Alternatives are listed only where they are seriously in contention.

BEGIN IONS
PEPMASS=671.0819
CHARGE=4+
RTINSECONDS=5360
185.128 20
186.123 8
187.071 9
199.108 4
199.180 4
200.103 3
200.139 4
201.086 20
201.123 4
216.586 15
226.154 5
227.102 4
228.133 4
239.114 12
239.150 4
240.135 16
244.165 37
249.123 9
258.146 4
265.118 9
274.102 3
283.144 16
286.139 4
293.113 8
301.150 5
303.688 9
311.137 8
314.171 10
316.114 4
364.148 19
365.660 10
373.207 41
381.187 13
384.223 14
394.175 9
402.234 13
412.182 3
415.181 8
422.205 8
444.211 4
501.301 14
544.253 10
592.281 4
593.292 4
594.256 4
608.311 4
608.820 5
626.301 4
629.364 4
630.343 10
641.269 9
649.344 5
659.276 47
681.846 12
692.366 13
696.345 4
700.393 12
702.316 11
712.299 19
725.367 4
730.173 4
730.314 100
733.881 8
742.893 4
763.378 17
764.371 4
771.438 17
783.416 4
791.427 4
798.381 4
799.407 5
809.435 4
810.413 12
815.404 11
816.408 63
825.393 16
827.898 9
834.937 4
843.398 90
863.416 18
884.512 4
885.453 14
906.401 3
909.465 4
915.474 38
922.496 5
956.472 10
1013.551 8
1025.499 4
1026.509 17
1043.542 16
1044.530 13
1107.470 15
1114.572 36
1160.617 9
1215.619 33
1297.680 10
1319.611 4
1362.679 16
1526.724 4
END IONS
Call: HTAAYDALIAEYFTAQVGEEKPEK
Match confidence: confident
Monoisotopic mass: 2680.3021 Da
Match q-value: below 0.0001
From protein: Bifunctional purine biosynthesis protein PurH (purH, Q8DWK8)
Species: Streptococcus mutans
Marked peaks: 185.128 = int. AL | 187.071 = int. DA | 199.108 = int. PE-CO | 200.103 = int. AQ | 200.139 = int. QV-CO | 201.086 = int. AE | 226.154 = int. KP | 227.102 = int. PE | 228.133 = int. QV | 239.114 = b2+ | 249.123 = int. FT | 258.146 = y2-H2O+ | 265.118 = int. EY-CO | 283.144 = int. YF-CO | 286.139 = int. VGE | 293.113 = int. EY | 301.150 = int. TAQ | 311.137 = int. YF | 314.171 = int. IAE | 316.114 = int. GEE | 364.148 = int. AEY | 365.660 = b7++ | 373.207 = y3+ | 381.187 = b4+ | 394.175 = int. YFT-H2O | 412.182 = int. YFT | 415.181 = int. VGEE | 422.205 = b8++ | 444.211 = int. GEEK | 501.301 = y4+ | 544.253 = b5+ | 608.311 = y11++ | 630.343 = y5+ | 641.269 = b6-H2O+ | 659.276 = b6+ | 681.846 = y12++ | 702.316 = a7+ | 712.299 = b7-H2O+ | 730.314 = b7+ | 763.378 = y13++ | 815.404 = a8+ | 816.408 = y7+ | 825.393 = b8-H2O+ | 827.898 = y14++ | 843.398 = b8+ | 863.416 = y15++ | 915.474 = y8+ | 956.472 = b9+ | 1043.542 = y9+ | 1114.572 = y10+ | 1215.619 = y11+ | 1319.611 = b12+ | 1362.679 = y12+

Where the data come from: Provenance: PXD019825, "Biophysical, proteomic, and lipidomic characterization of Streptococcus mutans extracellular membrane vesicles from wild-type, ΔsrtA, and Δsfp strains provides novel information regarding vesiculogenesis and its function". Material from Streptococcus mutans serotype C was analysed. Bligh and Dyer protein extraction, trypsin/Lys-C digestion, nanoLC on C18 with a 260 min gradient, Q Exactive HF Orbitrap, label-free, data-dependent acquisition. Conditions of this sample: material: cytoplasmic membrane; medium: Terleckyj defined medium; genotype: wild type. The peptides result from digestion with trypsin. Run on Q Exactive HF.